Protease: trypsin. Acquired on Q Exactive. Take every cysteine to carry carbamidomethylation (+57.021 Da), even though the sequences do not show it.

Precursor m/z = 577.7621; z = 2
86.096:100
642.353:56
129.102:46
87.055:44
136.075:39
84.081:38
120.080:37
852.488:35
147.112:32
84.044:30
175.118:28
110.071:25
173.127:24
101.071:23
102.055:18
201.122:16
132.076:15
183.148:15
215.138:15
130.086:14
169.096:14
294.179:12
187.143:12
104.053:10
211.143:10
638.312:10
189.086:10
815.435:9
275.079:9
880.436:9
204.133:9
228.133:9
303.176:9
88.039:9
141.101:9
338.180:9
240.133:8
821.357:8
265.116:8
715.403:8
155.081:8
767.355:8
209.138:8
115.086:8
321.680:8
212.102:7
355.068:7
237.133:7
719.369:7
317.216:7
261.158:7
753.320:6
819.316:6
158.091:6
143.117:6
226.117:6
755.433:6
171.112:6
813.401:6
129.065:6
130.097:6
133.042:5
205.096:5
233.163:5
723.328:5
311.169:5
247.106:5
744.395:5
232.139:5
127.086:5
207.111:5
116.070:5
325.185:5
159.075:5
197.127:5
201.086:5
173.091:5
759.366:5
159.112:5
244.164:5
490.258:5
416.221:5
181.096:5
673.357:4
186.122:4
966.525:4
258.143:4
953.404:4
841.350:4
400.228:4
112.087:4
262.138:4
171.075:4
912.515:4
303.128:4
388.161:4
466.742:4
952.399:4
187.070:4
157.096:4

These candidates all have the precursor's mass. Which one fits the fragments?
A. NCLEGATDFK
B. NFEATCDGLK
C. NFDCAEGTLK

Chosen: A (NCLEGATDFK).

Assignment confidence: confident, 98%
What each peak is: imm E-H2O (84.044), imm K-NH3 (84.081), imm L/I (86.096), a1 (87.055), imm D (88.039), imm E (102.055), imm F (120.080), y1-H2O (129.102), y1-NH3 (130.086), imm C(cam) (133.042), y1 (147.112), b2 (275.079), y2 (294.179), b3 (388.161), y6 (638.312), y7 (767.355), y8 (880.436)
Apparently also in the isolation window: TSNPLPLEQR, 2+, precursor 577.81. Ions: y1 (175.118), b2 (189.086), b3 (303.128), y2 (303.176), y5 (642.353), y6 (755.433), y7 (852.488), y8 (966.525)